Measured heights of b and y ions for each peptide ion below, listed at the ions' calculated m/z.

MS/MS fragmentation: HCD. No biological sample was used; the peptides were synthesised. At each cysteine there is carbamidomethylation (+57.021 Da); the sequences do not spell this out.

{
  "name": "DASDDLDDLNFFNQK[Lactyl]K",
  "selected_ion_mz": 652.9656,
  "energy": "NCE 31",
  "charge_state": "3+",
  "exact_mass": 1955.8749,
  "ions": [[147.11, 36, "y1"], [187.07, 100, "b2"], [347.23, 42, "y2"], [389.13, 5, "b4"], [442.24, 28, "y6++"], [475.29, 25, "y3"], [589.33, 49, "y4"], [617.24, 10, "b6"], [732.27, 6, "b7"], [736.40, 58, "y5"], [847.30, 29, "b8"], [883.47, 30, "y6"], [997.51, 33, "y7"], [1074.42, 3, "b10"], [1340.65, 11, "y10"]]
}

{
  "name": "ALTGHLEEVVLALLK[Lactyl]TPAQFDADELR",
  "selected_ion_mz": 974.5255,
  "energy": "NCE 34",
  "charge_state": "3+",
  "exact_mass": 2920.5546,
  "ions": [[175.12, 7, "y1"], [185.13, 3, "b2"], [288.20, 12, "y2"], [297.17, 1, "b6++"], [417.25, 15, "y3"], [426.22, 1, "b8++"], [475.75, 8, "b9++"], [480.26, 5, "b5"], [497.24, 1, "y8++"], [525.28, 18, "b10++"], [532.27, 3, "y4"], [581.28, 6, "y10++"], [581.83, 13, "b11++"], [593.34, 7, "b6"], [603.31, 22, "y5"], [617.35, 8, "b12++"], [631.80, 2, "y11++"], [673.89, 1, "b13++"], [718.34, 7, "y6"], [722.38, 6, "b7"], [851.43, 17, "b8"], [865.41, 13, "y7"], [881.01, 1, "b16++"], [950.49, 39, "b9"], [993.46, 10, "y8"], [1049.56, 58, "b10"], [1064.50, 11, "y9"], [1161.55, 100, "y10"], [1162.65, 7, "b11"], [1233.68, 39, "b12"], [1262.60, 37, "y11"], [1346.77, 18, "b13"], [1459.85, 8, "b14"], [1462.72, 19, "y12"], [1575.80, 7, "y13"], [1688.89, 1, "y14"]]
}

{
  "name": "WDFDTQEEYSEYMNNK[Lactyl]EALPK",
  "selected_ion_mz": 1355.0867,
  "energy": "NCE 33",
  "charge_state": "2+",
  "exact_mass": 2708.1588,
  "ions": [[147.11, 25, "y1"], [244.17, 100, "y2"], [302.11, 36, "b2"], [985.53, 23, "y8"]]
}

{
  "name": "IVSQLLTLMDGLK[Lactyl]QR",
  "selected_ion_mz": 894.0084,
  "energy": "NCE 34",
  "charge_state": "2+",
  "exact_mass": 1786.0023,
  "ions": [[175.12, 11, "y1"], [213.16, 25, "b2"], [300.19, 4, "b3"], [303.18, 8, "y2"], [428.25, 20, "b4"], [503.29, 14, "y3"], [541.33, 14, "b5"], [616.38, 4, "y4"], [654.42, 2, "b6"], [673.40, 74, "y5"], [755.47, 2, "b7"], [788.43, 31, "y6"], [868.55, 1, "b8"], [919.47, 60, "y7"], [1032.55, 50, "y8"], [1133.60, 100, "y9"], [1246.68, 76, "y10"], [1359.77, 28, "y11"], [1487.83, 4, "y12"], [1574.86, 17, "y13"], [1673.93, 1, "y14"]]
}

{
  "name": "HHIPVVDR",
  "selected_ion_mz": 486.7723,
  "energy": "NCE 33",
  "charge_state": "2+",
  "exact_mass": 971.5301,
  "ions": [[175.12, 33, "y1"], [275.13, 48, "b2"], [290.15, 1, "y2"], [342.20, 1, "b6++"], [388.21, 10, "b3"], [389.21, 2, "y3"], [418.24, 4, "y7++"], [488.28, 2, "y4"], [584.33, 1, "b5"], [585.34, 100, "y5"], [698.42, 50, "y6"], [835.48, 20, "y7"]]
}